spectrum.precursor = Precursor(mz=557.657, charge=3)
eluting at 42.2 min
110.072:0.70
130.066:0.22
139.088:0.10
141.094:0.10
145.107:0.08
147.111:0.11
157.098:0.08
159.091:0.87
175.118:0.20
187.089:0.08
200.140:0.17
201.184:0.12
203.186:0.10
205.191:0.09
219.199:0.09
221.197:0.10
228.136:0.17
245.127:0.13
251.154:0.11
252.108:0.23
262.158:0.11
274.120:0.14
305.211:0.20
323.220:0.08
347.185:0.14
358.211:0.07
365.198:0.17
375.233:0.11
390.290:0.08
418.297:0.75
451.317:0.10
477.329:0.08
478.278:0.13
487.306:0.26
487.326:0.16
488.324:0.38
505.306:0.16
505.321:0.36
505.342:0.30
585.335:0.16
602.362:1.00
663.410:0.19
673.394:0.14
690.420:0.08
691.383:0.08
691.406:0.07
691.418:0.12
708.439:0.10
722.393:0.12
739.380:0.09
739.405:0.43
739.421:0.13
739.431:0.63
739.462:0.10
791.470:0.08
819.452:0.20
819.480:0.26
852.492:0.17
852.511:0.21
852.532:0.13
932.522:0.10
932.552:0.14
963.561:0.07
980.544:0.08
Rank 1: (+304.21)-ISWQLHNLISR
Reliability: almost certain
Modified residues: an iTRAQ 8-plex tag on the N-terminus
Molecular formula: C69[13C]7H123N22[15N]O19
Backbone bonds with an ion: 9 of 10
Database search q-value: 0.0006
Taxon: Felis catus
Neutral mass: 1669.949 Da
Stretches of unproven order: I9-S10
What each peak is: {"y1": 175.118, "y3": 375.233, "y4": 488.324, "y5": 602.362, "y6": 739.421, "y7": 852.511, "b1": 418.297, "b2": 505.321, "b3": 691.406, "b4": 819.480, "b5": 932.552, "y2-NH3": 245.127, "y3-NH3": 358.211, "y5-NH3": 585.335, "y6-NH3": 722.393, "b2-H2O": 487.326, "b3-H2O": 673.394, "a2": 477.329, "a3": 663.410, "a4": 791.470, "internal-NL-CO": 200.140, "internal-NL": 228.136, "internal-HN": 252.108, "internal-SW": 274.120, "internal-LHNL": 478.278, "Imm-H": 110.072, "Imm-W": 159.091, "whole tag": 305.211}

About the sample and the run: Origin (species): Felis catus. Experimental condition: time: 7 days post-infection. Digestion enzyme: trypsin. Instrument = TripleTOF 5600.